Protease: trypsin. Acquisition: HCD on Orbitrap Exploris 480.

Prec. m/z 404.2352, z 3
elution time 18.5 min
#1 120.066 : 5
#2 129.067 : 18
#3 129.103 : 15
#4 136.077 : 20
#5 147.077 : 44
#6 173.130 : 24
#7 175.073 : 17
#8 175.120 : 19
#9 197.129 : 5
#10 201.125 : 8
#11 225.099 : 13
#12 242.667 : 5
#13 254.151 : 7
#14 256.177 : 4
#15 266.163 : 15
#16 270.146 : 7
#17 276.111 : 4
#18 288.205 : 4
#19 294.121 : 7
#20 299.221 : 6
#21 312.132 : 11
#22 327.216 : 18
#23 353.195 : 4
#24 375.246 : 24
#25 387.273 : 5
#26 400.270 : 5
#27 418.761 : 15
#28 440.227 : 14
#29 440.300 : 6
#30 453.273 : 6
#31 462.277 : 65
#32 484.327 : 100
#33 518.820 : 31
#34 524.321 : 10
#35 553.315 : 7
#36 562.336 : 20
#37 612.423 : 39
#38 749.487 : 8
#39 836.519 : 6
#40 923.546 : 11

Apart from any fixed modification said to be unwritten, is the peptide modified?
No, none to report.

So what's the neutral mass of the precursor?
1209.684 Da. Working: subtract the proton mass 1.00728 from the m/z, then multiply by 3.

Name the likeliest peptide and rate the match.
SSISSHKPVIR [0.99]

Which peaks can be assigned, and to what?
484.33 is y4, 462.28 is y8++, 147.08 is a2, 612.42 is y5, 518.82 is y9++, 375.25 is y6++, 173.13 is internal SI-CO, 562.34 is y10++, 175.12 is y1, 175.07 is b2, 418.76 is y7++, 266.16 is internal HK, 440.23 is internal SSHK, 225.10 is internal SH, 923.55 is y8, 312.13 is internal SSH, 749.49 is y6, 201.13 is internal SI, 270.15 is b3-H2O, 294.12 is internal SSH-H2O, 453.27 is y8-H2O++, 836.52 is y7, 242.67 is y4++, 387.27 is y3, 197.13 is internal PV, 353.20 is internal SHK, 288.21 is y2

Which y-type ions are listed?
y1, y2, y3, y4, y5, y6, y7, y8, y9 and y10.